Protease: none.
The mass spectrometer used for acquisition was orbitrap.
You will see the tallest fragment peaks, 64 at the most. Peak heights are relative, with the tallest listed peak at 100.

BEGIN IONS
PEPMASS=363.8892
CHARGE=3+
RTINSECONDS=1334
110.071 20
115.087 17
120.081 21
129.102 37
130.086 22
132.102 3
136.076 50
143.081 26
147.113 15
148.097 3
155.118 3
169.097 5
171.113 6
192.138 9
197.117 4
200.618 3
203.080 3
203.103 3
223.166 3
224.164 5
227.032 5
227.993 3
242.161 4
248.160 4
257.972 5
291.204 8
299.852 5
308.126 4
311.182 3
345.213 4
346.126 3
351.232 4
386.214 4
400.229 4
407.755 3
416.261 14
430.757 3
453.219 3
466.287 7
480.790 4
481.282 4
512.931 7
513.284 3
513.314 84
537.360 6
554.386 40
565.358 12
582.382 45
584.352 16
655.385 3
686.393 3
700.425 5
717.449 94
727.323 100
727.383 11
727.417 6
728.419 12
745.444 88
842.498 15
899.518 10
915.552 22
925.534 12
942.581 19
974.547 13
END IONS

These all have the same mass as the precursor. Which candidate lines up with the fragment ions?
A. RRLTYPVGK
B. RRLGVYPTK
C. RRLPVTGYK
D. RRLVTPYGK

Answer: B (RRLGVYPTK).

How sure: 99%
What each peak is: 129.102 y1-H2O | 130.086 y1-NH3 | 136.076 Imm-Y | 147.113 y1 | 242.161 b4^2 | 248.160 y2 | 345.213 y3 | 466.287 b4-NH3 | 554.386 a5 | 565.358 b5-NH3 | 582.382 b5 | 717.449 a6 | 728.419 b6-NH3 | 745.444 b6 | 842.498 b7 | 925.534 b8-H2O